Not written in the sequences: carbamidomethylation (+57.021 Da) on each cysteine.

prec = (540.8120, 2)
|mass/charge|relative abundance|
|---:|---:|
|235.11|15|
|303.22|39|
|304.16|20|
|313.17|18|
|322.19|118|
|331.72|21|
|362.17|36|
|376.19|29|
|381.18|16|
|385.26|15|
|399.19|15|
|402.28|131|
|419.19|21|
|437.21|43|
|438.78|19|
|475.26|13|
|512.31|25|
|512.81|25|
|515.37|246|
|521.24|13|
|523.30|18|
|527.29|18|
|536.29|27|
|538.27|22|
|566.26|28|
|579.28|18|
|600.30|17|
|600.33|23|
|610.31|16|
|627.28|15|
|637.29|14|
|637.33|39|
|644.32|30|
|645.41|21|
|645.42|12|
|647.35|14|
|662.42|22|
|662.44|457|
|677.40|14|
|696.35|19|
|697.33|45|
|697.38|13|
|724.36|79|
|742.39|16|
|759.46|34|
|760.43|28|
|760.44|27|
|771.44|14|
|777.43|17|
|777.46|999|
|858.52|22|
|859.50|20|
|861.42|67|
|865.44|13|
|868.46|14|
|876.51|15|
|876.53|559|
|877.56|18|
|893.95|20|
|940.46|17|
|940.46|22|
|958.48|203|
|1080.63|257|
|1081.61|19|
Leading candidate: GFVDFIVKR, 0.99
PTMs: none | Cleavages seen: 7 of 8 | Protein: Acetyl-coenzyme A carboxylase carboxyl transferase subunit beta (accD, A0A3M7LE86) | Measured neutral mass: 1079.609 Da | Order taken from the database: K8-R9
Fragment assignments: y2 (303.22); b3 (304.16); y5++ (331.72); internal-FVD (362.17); internal-DFI (376.19); y3-NH3 (385.26); y3 (402.28); b4 (419.19); internal-VDFI (475.26); y8++ (512.31); y8++ isotope (512.81); y4 (515.37); a5 (538.27); b5 (566.26); y5-NH3 (645.41); y5 (662.44); y6-H2O (759.46); y6-NH3 (760.44); y6 (777.46); y7-H2O (858.52); y7-NH3 (859.50); y7 (876.53); precursor (1080.63)

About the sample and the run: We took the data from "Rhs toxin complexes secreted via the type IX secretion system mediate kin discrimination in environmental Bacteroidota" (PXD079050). Species of origin: Chryseobacterium nematophagum. Sample details: material: culture supernatant (secreted proteins); time: overnight culture; extract: TCA precipitation. Proteolysis: trypsin. Acquisition was done on timsTOF HT.